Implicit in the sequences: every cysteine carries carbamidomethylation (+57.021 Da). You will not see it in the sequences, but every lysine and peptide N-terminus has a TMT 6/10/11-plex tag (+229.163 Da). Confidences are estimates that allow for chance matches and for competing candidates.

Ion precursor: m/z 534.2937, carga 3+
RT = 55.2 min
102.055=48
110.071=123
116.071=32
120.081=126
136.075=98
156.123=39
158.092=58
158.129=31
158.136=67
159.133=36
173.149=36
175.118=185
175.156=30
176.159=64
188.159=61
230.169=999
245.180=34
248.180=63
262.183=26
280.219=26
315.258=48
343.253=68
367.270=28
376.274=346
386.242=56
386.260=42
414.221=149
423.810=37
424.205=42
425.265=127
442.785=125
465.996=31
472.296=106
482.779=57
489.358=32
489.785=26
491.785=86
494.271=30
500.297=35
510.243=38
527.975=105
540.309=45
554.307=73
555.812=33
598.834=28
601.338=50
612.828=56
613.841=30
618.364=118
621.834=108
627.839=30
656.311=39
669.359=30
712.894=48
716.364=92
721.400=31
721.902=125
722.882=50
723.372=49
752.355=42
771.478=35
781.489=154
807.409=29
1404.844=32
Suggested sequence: KFDEEFTAR
Confidence in the match: high, 90%
Formula: C67[13C]8H115N15[15N]2O21; Monoisotopic mass: 1599.8663 Da; Bonds covered: 5 of 8; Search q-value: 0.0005; Source protein: Protein diaphanous homolog 2 (Diaph2, O70566); Precursor neutral mass: 1599.859 Da
Peak identities: 230.17 [tag ion] | 175.12 [y1] | 425.27 [b3^2+] | 120.08 [immonium F] | 554.31 [b5^2+] | 158.09 [y1-NH3] | 102.06 [immonium E] | 752.36 [y6] | 494.27 [y4] | 669.36 [b7-H2O^2+] | 627.84 [b6^2+] | 489.79 [b4^2+]

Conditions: Sampled organism(s): Mus musculus. Sample details: material: CD4+ T cell blasts; extract: streptavidin affinity purification; mixed: p110δ-AviTag vs control pull-down, unstimulated vs TCR-stimulated. Protease used: trypsin. For these measurements the instrument was Q Exactive Plus and fragmentation was done by HCD.